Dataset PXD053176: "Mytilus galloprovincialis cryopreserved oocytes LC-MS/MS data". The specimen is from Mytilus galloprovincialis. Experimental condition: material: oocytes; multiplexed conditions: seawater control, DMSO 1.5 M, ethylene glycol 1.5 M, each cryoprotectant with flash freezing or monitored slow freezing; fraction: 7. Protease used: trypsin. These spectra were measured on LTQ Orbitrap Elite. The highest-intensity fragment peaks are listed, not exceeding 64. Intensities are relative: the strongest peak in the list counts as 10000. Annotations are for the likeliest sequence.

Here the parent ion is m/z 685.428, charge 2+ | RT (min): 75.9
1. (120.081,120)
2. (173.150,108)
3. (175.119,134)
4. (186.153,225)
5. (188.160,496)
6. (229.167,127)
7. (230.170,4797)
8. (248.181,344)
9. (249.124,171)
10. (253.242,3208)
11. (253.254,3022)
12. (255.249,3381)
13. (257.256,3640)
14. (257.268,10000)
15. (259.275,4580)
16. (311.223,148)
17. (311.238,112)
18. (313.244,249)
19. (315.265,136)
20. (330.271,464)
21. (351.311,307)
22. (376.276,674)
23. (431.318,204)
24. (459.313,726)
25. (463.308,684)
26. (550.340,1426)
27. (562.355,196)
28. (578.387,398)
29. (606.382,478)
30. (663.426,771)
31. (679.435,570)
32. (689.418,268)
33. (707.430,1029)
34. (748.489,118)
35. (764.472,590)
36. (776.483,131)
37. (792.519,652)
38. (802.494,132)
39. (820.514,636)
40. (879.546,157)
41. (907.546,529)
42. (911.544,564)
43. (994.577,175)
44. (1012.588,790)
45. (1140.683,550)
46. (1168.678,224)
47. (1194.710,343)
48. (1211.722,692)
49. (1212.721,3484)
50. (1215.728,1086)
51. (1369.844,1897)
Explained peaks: 230.170 -> intact tag; 1369.844 -> prec; 550.340 -> y3; 707.430 -> b4; 1012.588 -> y7; 663.426 -> y4; 459.313 -> b2; 463.308 -> y2; 376.276 -> y1; 792.519 -> a5; 820.514 -> b5; 764.472 -> y5; 679.435 -> a4; 911.544 -> y6; 907.546 -> b6; 606.382 -> b3; 330.271 -> a1; 578.387 -> a3; 689.418 -> b4-H2O; 431.318 -> a2; 994.577 -> b7; 879.546 -> a6; 120.081 -> Imm-F
Plausible peptides:
- K[TMT6plex]TFTLSSK[TMT6plex] (prob. 0.60)
- [TMT6plex]-KTFTLSSK[TMT6plex] (prob. 0.40)
Measured neutral mass: 1368.841 Da